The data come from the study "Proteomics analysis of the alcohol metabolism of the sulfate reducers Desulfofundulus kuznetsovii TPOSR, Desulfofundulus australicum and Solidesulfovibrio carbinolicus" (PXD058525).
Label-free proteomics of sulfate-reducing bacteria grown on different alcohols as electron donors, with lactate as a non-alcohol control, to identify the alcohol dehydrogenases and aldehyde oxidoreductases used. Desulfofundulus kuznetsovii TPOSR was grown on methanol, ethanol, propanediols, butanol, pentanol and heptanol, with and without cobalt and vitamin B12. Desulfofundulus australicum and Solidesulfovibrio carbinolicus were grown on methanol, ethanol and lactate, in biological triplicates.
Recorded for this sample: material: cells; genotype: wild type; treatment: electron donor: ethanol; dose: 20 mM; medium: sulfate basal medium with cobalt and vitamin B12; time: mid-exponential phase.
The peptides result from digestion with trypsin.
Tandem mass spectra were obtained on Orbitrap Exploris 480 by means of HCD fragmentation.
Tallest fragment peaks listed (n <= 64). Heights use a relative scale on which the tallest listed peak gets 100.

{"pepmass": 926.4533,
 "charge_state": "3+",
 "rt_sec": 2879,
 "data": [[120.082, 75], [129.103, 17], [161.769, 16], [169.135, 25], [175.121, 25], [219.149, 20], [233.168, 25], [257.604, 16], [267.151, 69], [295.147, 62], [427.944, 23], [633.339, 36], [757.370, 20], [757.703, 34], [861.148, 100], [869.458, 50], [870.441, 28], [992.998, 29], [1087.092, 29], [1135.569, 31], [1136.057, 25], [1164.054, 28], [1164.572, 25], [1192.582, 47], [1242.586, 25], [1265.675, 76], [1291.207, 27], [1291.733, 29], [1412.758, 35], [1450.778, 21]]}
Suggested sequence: FFVGGPMGSGNQWFPWIHLTDEVR (confidence 90%)
PTMs: none
Formula: C131H181N33O33S
Mass error: +5.8 ppm
Backbone bonds with an ion: 9 of 23
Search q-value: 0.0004
From protein: TIGR01777 family protein (C3Y92_11200, A0A4P6HMA8)
Residues: 185-208
Residues the ladder does not order: P6-G8, S9-W13, P15-I17, H18-V23
Identified fragments:
120.082,imm. F
175.121,y1
267.151,a2
295.147,b2
633.339,y10++
869.458,y7
992.998,y16++
1135.569,y19++
1164.054,y20++
1192.582,y21++
1265.675,y10
1412.758,y11